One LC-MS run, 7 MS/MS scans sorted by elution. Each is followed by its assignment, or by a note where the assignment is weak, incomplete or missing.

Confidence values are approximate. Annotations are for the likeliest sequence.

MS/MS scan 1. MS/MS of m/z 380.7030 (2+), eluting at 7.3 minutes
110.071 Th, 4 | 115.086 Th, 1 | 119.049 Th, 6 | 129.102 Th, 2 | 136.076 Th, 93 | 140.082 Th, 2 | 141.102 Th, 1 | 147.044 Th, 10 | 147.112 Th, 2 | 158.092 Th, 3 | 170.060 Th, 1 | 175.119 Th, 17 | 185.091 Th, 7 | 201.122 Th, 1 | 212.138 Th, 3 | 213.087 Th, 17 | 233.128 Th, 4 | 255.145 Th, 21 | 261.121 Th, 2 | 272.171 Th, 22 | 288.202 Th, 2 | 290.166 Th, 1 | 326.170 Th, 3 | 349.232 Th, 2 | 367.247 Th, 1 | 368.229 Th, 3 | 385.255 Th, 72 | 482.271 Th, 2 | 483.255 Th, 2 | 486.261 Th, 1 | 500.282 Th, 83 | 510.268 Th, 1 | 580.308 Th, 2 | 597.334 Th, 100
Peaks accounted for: y1-H2O (129.102), Y immonium (136.076), y1 (147.112), y2-NH3 (201.122), a2 (233.128), b2 (261.121), y5-NH3 (483.255), y5 (500.282), y6-NH3 (580.308), y6 (597.334)
Best candidate: YPGPQAK
Reliability: very low, 30%
Precursor neutral mass: 759.391 Da

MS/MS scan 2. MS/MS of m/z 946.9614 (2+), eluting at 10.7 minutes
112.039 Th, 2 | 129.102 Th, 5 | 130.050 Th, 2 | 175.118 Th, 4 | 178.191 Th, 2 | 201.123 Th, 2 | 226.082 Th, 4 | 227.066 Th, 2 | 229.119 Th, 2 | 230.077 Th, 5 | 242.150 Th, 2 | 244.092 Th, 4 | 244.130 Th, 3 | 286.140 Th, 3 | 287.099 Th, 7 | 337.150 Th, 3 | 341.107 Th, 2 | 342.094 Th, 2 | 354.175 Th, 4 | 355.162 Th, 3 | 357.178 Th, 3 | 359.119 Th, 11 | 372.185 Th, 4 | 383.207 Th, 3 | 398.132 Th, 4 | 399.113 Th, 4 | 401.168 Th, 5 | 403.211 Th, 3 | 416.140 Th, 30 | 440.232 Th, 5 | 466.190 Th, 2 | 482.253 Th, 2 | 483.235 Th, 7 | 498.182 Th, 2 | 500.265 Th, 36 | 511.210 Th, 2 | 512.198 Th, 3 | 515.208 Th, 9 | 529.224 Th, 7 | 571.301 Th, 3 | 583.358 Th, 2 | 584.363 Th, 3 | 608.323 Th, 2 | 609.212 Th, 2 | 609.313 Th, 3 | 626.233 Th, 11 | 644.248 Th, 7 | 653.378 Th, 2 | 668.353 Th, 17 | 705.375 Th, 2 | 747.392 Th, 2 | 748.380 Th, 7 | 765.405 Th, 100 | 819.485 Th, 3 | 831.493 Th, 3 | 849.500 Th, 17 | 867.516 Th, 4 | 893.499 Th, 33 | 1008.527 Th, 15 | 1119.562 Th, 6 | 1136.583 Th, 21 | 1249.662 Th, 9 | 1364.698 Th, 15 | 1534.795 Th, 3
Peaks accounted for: no ion series assigned
Best candidate: none found
Precursor neutral mass: 1891.908 Da

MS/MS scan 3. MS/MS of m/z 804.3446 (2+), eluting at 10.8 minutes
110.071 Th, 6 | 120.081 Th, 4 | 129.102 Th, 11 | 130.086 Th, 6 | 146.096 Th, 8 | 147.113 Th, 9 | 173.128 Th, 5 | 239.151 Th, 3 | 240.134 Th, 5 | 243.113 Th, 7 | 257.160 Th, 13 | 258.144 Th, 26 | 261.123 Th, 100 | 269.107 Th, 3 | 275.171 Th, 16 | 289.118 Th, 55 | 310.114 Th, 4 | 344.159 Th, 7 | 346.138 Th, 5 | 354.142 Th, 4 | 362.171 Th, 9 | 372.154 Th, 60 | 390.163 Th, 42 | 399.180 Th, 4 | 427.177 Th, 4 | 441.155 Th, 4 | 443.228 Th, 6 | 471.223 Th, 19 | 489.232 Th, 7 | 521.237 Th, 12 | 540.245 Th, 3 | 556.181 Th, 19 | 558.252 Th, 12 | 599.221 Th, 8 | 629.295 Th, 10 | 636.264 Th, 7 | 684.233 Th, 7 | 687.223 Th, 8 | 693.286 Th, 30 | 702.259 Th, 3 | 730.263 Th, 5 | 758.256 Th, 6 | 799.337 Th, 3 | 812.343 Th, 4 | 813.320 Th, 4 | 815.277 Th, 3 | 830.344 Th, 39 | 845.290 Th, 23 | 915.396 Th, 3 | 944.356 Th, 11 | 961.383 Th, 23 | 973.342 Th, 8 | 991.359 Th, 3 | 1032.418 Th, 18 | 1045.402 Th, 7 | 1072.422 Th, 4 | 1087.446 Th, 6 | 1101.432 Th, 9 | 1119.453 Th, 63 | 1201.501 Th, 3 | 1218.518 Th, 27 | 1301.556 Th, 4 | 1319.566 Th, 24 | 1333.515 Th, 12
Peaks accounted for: no ion series assigned
Best candidate: no peptide assigned
Precursor neutral mass: 1606.675 Da

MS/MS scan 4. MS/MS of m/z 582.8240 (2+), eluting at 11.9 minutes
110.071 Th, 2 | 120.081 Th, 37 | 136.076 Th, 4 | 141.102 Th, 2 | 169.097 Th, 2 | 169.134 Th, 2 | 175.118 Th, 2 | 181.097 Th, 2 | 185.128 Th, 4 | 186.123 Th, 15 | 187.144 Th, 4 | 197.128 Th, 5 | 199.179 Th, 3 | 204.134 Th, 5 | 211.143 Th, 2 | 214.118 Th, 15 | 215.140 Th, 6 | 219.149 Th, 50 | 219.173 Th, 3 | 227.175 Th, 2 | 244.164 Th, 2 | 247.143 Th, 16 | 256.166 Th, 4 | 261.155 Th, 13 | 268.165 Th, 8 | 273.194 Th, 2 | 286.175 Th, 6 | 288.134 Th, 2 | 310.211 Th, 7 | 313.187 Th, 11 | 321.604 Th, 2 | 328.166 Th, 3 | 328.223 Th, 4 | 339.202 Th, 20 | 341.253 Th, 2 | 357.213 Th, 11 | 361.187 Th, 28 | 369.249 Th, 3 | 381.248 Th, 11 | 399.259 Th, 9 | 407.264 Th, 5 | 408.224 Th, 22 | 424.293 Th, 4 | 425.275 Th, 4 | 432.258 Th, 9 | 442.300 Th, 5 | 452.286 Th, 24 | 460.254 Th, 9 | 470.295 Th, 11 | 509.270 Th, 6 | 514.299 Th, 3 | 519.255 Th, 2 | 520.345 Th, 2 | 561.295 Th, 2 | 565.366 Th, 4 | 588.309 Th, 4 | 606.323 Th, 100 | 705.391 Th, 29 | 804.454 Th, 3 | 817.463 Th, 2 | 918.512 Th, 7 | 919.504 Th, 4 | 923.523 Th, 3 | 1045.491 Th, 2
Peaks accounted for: no ion series assigned
Best candidate: no reliable match
Precursor neutral mass: 1163.633 Da

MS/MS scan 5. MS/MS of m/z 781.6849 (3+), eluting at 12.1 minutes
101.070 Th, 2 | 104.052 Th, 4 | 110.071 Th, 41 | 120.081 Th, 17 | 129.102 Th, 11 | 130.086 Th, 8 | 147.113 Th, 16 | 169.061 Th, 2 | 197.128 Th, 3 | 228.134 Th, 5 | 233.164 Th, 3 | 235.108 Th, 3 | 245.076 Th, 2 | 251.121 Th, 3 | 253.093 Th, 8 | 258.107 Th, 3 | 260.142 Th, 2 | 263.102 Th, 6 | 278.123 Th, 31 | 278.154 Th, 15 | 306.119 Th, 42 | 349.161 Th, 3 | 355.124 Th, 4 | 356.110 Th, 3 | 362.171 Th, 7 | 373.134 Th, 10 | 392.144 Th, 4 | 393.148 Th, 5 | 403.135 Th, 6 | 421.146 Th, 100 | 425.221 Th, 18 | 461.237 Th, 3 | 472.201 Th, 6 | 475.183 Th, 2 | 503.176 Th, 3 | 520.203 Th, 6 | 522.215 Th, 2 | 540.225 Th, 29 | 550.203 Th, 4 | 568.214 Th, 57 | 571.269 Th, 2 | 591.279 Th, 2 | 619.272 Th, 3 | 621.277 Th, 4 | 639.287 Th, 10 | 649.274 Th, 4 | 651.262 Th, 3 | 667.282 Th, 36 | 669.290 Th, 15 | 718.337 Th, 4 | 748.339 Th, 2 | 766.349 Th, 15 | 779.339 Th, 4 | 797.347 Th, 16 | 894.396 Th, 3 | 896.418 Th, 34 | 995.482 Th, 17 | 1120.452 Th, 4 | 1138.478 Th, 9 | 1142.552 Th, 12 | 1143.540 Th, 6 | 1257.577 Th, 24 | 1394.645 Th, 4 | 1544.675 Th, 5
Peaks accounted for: no ion series assigned
Best candidate: no confident match
Precursor neutral mass: 2342.033 Da

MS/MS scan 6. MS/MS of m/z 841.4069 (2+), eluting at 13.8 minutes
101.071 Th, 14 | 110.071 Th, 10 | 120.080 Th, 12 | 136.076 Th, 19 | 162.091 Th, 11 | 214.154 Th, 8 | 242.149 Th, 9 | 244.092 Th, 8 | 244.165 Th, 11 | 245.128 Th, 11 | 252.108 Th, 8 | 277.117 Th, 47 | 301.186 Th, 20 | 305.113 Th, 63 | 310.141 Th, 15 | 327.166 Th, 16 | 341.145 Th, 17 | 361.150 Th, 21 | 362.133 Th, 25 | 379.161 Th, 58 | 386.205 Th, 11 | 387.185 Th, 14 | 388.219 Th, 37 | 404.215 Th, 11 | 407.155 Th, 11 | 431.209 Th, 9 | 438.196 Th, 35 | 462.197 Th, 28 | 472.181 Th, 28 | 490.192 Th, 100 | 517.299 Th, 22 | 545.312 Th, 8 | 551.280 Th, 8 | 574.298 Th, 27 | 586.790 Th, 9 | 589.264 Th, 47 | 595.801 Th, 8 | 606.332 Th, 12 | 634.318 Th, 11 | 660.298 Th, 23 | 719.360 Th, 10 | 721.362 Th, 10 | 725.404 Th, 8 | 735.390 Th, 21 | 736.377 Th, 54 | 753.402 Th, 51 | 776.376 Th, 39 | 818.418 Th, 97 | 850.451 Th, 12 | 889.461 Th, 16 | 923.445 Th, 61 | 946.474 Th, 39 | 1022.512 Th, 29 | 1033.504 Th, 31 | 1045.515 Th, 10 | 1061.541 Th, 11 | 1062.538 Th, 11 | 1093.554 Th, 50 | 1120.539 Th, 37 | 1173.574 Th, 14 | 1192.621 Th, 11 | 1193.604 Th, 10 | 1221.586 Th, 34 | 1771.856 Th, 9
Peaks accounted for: no ion series assigned
Best candidate: unassigned
Precursor neutral mass: 1680.799 Da

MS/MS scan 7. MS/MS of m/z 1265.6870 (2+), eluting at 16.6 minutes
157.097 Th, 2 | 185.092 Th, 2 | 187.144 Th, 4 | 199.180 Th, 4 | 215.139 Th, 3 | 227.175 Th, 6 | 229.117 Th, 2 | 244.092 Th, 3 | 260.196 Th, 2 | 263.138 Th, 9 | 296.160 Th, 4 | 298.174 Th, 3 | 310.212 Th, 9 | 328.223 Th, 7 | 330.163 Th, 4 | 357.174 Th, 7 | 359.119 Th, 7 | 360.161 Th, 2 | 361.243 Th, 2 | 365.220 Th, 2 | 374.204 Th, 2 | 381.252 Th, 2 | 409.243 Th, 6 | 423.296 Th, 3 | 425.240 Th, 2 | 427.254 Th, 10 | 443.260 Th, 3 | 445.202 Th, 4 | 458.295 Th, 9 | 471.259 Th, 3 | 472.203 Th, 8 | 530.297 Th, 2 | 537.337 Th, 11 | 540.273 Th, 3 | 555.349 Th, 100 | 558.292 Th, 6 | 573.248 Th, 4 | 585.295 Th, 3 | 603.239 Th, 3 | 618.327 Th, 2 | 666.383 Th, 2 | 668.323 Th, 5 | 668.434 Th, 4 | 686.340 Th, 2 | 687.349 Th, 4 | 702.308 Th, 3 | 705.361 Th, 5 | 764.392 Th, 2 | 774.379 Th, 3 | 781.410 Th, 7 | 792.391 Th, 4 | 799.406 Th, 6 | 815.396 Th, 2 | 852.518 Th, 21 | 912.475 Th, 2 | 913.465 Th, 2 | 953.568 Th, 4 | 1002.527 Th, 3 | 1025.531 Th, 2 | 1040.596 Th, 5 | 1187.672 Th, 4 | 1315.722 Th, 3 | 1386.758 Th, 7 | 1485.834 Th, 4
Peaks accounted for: no ion series assigned
Best candidate: no peptide assigned
Precursor neutral mass: 2529.359 Da

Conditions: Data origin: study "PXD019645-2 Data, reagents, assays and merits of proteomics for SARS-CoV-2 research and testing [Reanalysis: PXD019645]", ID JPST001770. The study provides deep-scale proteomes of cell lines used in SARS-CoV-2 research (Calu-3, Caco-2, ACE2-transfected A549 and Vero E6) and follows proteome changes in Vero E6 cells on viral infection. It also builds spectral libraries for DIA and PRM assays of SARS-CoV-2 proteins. Cell line proteomes, deep-scale with peptide fractionation; LC-MS/MS on an Orbitrap Fusion Lumos; reanalysed with MaxQuant. Proteins were cut into peptides with trypsin. Acquired on Orbitrap Fusion Lumos.